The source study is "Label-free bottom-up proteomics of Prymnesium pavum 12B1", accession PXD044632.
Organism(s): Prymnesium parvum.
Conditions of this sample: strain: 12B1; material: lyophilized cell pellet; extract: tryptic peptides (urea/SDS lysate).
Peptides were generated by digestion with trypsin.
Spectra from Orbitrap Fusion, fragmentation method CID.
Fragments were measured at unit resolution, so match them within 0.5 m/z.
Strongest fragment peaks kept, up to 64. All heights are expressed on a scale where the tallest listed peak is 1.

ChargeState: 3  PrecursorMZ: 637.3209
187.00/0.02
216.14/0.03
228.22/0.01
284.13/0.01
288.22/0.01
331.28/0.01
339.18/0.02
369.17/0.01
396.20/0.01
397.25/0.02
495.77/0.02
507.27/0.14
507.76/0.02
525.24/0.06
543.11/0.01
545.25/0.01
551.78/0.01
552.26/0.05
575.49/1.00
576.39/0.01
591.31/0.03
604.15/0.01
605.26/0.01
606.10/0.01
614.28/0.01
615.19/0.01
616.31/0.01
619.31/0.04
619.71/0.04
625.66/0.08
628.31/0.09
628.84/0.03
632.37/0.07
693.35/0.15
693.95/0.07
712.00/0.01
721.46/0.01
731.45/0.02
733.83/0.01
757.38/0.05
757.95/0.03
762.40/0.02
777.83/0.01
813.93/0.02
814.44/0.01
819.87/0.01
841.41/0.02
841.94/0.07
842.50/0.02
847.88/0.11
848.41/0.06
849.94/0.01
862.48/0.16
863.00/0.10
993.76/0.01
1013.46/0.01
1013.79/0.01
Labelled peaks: 757.38 is y13(2+), 813.93 is y14(2+) +I, 862.48 is y15(2+) +P, 575.49 is y15(3+), 397.25 is b4, 525.24 is b5 +Q, 507.27 is b5-H2O, 693.35 is b7 or y12(2+)
Top hit: GEPIQPAYQMEVAHALR, probability 0.90
Mods: none
Molecular formula: C84H132N24O25S
Theoretical neutral mass: 1908.9516 Da
Error: -5.6 ppm
Share of listed intensity explained: 54%
From protein: Transglutaminase-like domain-containing protein (AB1Y20_016598, A0AB34IC40)
Taxon: Prymnesium parvum
Stretches of unproven order: G1-E2, P6-R17